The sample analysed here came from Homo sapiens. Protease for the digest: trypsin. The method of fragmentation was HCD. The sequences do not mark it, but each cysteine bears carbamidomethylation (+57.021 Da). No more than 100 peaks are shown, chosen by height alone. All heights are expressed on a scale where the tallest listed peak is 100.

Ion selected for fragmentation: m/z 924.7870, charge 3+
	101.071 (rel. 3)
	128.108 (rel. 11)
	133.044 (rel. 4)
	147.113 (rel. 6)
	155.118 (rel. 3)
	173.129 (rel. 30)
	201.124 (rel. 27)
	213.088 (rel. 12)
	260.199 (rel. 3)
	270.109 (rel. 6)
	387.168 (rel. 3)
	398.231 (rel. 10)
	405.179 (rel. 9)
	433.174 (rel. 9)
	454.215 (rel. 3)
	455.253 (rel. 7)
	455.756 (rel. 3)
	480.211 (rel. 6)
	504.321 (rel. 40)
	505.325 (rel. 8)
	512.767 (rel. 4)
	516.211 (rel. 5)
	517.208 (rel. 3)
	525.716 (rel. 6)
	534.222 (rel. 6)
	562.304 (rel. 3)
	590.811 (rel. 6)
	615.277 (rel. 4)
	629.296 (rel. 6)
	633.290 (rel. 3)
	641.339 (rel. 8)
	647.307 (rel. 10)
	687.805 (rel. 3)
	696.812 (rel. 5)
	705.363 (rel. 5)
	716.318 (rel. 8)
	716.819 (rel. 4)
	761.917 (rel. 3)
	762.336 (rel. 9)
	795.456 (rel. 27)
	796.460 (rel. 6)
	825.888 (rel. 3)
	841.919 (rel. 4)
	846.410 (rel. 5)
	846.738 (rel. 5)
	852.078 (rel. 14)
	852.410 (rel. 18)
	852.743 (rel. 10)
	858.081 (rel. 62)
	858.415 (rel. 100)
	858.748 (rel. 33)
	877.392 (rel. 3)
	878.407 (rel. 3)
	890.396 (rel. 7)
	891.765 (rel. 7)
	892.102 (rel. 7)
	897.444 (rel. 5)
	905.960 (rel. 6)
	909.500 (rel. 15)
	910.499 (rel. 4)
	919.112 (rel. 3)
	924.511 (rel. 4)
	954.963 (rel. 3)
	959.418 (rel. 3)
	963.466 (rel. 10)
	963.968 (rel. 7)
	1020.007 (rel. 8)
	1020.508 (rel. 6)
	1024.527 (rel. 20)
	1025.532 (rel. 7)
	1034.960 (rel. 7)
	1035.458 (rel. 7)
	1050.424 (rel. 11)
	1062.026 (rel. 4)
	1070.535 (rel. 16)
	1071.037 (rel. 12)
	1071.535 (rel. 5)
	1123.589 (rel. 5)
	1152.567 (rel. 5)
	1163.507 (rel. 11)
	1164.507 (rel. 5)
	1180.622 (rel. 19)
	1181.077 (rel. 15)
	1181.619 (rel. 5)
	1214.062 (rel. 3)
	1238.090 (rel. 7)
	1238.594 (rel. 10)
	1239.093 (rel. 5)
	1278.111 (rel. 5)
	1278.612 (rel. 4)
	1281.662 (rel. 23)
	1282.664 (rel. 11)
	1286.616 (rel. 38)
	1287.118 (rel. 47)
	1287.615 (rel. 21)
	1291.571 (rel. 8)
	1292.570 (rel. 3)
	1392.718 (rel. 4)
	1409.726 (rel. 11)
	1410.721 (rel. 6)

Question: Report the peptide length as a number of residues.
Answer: 25 amino acid residues.

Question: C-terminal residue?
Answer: K, lysine.

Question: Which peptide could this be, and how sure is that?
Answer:
1. VTPN(deam)GYTLDQCIQTGVDNPGHPFIK [99%]

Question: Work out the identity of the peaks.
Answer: {"101.071": "imm Q", "133.044": "imm C(cam)", "147.113": "y1", "173.129": "a2", "201.124": "b2", "213.088": "int. PN(deam)", "260.199": "y2", "270.109": "int. PN(deam)G", "398.231": "y7++", "433.174": "int. PN(deam)GY", "455.253": "y8++", "455.756": "y8++ isotope", "504.321": "y4", "505.325": "y4 isotope", "512.767": "y9++", "517.208": "int. LDQC", "534.222": "int. PN(deam)GYT", "562.304": "y10++", "590.811": "y11++", "615.277": "b6-H2O", "633.290": "b6", "641.339": "y12++", "647.307": "int. PN(deam)GYTL", "705.363": "y13++", "795.456": "y7", "796.460": "y7 isotope", "841.919": "y15++", "858.081": "y23+++", "858.415": "y23+++ isotope", "858.748": "y23+++ 2nd isotope", "891.765": "y24+++", "892.102": "y24+++ isotope", "897.444": "y16-NH3++", "905.960": "y16++", "909.500": "y8", "910.499": "y8 isotope", "919.112": "precursor-NH3+++", "954.963": "y17-NH3++", "963.466": "y17++", "963.968": "y17++ isotope", "1020.007": "y18++", "1020.508": "y18++ isotope", "1024.527": "y9", "1025.532": "y9 isotope", "1062.026": "y19-NH3++", "1070.535": "y19++", "1071.037": "y19++ isotope", "1071.535": "y19++ 2nd isotope", "1123.589": "y10", "1180.622": "y11", "1181.619": "y11 isotope", "1238.090": "y22++", "1238.594": "y22++ isotope", "1239.093": "y22++ 2nd isotope", "1278.111": "y23-NH3++", "1278.612": "y23-NH3++ isotope", "1281.662": "y12", "1282.664": "y12 isotope", "1286.616": "y23++", "1287.118": "y23++ isotope", "1287.615": "y23++ 2nd isotope", "1409.726": "y13", "1410.721": "y13 isotope"}